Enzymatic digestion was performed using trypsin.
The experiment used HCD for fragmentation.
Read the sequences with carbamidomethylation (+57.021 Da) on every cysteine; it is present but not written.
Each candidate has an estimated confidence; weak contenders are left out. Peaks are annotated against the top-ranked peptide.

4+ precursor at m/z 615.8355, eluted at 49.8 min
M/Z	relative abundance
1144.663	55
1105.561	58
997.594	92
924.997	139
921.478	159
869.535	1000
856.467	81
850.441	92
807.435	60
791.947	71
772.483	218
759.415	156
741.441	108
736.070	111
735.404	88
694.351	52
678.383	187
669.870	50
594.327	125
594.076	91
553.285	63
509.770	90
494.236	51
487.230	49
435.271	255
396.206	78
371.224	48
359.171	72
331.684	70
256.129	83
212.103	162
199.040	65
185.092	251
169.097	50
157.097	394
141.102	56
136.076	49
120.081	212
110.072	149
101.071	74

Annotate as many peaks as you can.
imm. Q at 101.071 | imm. H at 110.072 | imm. F at 120.081 | internal PA-28 at 141.102 | a2 at 157.097 | internal PA at 169.097 | b2 at 185.092 | internal NP at 212.103 | b3 at 256.129 | internal PNF at 359.171 | y7^2 at 435.271 | internal PNFQ at 487.230 | internal HELN at 494.236 | b11^2 at 553.285 | y21^4 at 594.076 | b7-18 at 594.327 | y11-17^2 at 669.870 | y11^2 at 678.383 | y12^2 at 735.404 | y20^3 at 759.415 | y6 at 772.483 | y13^2 at 791.947 | y14^2 at 856.467 | y7 at 869.535 | y15^2 at 924.997 | y8 at 997.594 | b11 at 1105.561 | y9 at 1144.663

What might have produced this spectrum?
  SPAGSIVHELNPNFQPPKRPFK, 99%